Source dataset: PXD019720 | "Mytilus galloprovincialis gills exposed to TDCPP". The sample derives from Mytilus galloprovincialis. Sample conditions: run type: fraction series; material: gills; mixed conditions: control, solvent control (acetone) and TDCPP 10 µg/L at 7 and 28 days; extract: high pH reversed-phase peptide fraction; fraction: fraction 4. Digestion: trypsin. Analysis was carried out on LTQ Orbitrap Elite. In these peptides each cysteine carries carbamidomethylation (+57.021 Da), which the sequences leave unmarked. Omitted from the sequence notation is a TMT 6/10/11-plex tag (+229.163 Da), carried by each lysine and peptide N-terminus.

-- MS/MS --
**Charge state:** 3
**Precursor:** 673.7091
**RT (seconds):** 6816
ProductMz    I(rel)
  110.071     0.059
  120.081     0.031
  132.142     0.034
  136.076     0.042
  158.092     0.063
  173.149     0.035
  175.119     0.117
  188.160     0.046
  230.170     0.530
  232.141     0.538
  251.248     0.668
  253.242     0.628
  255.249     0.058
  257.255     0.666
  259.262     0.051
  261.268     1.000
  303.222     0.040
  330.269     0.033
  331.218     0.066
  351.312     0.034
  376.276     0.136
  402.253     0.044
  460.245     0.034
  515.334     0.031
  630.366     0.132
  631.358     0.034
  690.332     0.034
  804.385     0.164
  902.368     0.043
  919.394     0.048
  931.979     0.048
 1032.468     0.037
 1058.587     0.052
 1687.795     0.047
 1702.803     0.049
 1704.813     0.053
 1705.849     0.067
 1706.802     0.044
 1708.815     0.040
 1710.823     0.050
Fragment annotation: y1 +R 175.119, y2 +G 232.141, y4 +IN(+0.98) 460.245, y6 +TE 690.332, y7 +N 804.385, y8 +D 919.394, b1 +T 331.218, b2 +A 402.253, b3 +L 515.334, b4 +D 630.366, y1-NH3 158.092, y8-NH3 902.368, a1 303.222, tag ion 230.170
Assignment: TALDKLDNTEIN(+0.98)GR (0.99)
Modified residues: deamidation on N12; Elemental formula: C80[13C]8H149N21[15N]2O30; Monoisotopic mass: 2018.1050 Da; Mass error: +0.2 ppm; From protein: Splicing factor, arginine/serine-rich 4/5/6 (MGAL_10B067788, A0A8B6GG35); Organism: Mytilus galloprovincialis; Neutral mass: 2018.105 Da; Order taken from the database: K5-L6, T9-E10, I11-N12